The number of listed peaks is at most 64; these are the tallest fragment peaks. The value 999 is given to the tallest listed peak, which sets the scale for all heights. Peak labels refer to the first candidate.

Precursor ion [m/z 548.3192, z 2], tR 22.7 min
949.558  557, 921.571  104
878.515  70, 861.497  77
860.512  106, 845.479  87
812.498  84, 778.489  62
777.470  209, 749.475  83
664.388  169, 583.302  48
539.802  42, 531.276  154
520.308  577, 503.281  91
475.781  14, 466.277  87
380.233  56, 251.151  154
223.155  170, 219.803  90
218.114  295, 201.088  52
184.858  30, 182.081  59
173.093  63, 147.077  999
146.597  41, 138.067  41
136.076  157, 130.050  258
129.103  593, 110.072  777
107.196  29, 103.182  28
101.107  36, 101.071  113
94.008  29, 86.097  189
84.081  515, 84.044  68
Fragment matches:
mz,ion
147.077,y(1)
218.114,y(2)
845.479,y(7)
251.151,b(2)
664.388,b(5)
777.470,b(6)
878.515,b(7)
949.558,b(8)
130.050,y(1)-NH3
201.088,y(2)-NH3
380.233,b(6)-H2O²⁺
860.512,b(7)-H2O
861.497,b(7)-NH3
466.277,b(8)-H2O²⁺
223.155,a(2)
749.475,a(6)
539.802,p-NH3²⁺
173.093,internal-TA
84.044,immonium E-H2O
84.081,immonium K-NH3
86.097,immonium L/I
101.071,immonium Q
101.107,immonium K
110.072,immonium H
Rank 1: HLREKITAQ
ID confidence: 98%
PTMs: none; Chemical formula: C47H82N16O14; Mass error: +3.8 ppm; Explained intensity: 70%; Bond coverage: 5 of 8; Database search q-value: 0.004; Organism: Homo sapiens; Order taken from the database: H1-L2, R3-K5

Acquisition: The sample material stems from Homo sapiens. The peptides went into the measurement without being digested by a protease. Acquired on orbitrap.